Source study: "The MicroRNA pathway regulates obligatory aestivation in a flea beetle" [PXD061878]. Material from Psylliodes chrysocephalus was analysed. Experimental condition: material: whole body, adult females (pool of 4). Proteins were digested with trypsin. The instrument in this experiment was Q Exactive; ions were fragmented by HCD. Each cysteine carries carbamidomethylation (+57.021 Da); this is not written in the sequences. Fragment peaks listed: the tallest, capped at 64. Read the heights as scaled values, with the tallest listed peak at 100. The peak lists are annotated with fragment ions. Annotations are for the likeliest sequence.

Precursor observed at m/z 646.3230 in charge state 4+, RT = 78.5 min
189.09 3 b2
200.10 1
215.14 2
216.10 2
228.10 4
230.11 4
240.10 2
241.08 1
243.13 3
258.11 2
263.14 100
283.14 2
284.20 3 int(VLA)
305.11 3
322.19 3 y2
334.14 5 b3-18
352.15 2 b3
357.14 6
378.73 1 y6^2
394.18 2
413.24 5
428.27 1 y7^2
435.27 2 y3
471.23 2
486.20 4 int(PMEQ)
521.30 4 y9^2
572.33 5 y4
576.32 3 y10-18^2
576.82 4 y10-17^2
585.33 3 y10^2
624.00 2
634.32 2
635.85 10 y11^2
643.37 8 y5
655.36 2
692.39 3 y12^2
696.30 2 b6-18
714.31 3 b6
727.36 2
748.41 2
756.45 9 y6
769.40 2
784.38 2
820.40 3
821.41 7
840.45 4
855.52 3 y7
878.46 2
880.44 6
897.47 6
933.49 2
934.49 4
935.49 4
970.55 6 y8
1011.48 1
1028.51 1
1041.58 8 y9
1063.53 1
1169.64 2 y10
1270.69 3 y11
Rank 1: STYFNTPMEQITQADVLAHLFR - secure, 99%
PTMs: none | Chemical formula: C116H176N30O35S | Theoretical neutral mass: 2581.2635 Da | Precursor error: -0.2 ppm | Backbone bonds with an ion: 14 of 21 | Source protein: Uncharacterized protein (PSYICH_LOCUS1754, A0A9P0CJC7) | Position in protein: 93-114 | Species: Psylliodes chrysocephalus | Stretches of unproven order: S1-T2, F4-T6, P7-Q10, F21-R22